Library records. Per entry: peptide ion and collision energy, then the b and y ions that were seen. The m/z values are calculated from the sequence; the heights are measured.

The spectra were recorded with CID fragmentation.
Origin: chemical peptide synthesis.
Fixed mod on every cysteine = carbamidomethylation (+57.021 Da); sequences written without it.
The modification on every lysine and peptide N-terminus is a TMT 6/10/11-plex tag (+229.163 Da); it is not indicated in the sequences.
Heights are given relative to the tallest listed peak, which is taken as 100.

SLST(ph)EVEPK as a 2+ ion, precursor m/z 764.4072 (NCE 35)
peak 317.202 / 6 <b1>
peak 376.276 / 11 <y1>
peak 430.286 / 10 <b2>
peak 473.328 / 100 <y2>
peak 506.252 / 1 <y6++>
peak 517.318 / 7 <b3>
peak 549.768 / 2 <y7++>
peak 602.371 / 21 <y3>
peak 606.310 / 2 <y8++>
peak 698.332 / 9 <b4>
peak 701.440 / 24 <y4>
peak 827.375 / 4 <b5>
peak 830.482 / 33 <y5>
peak 926.443 / 20 <b6>
peak 1011.496 / 2 <y6>
peak 1055.486 / 43 <b7>
peak 1098.528 / 1 <y7>
peak 1152.539 / 2 <b8>

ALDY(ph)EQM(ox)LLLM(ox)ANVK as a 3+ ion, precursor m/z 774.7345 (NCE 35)
peak 376.276 / 6 <y1>
peak 460.775 / 1 <y6++>
peak 475.344 / 2 <y2>
peak 589.387 / 7 <y3>
peak 660.424 / 3 <y4>
peak 711.406 / 100 <y10++>
peak 807.460 / 2 <y5>
peak 920.544 / 2 <y6>

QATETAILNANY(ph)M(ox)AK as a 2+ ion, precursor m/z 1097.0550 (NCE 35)
peak 358.229 / 2 <b1>
peak 376.276 / 7 <y1>
peak 429.266 / 3 <b2>
peak 447.313 / 3 <y2>
peak 530.314 / 7 <b3>
peak 594.348 / 2 <y3>
peak 659.356 / 7 <b4>
peak 681.838 / 2 <y9++>
peak 760.404 / 10 <b5>
peak 767.881 / 1 <y11++>
peak 831.441 / 17 <b6>
peak 832.402 / 10 <y12++>
peak 837.378 / 5 <y4>
peak 882.926 / 2 <y13++>
peak 918.444 / 2 <y14++>
peak 944.525 / 21 <b7>
peak 951.421 / 7 <y5>
peak 1022.458 / 15 <y6>
peak 1057.609 / 100 <b8>
peak 1136.501 / 13 <y7>
peak 1171.652 / 8 <b9>
peak 1242.689 / 4 <b10>
peak 1249.585 / 15 <y8>
peak 1356.732 / 1 <b11>
peak 1362.669 / 7 <y9>
peak 1433.706 / 3 <y10>
peak 1534.754 / 6 <y11>
peak 1599.762 / 3 <b12>
peak 1663.796 / 1 <y12>
peak 1764.844 / 2 <y13>
peak 1817.834 / 3 <b14>
peak 1835.881 / 2 <y14>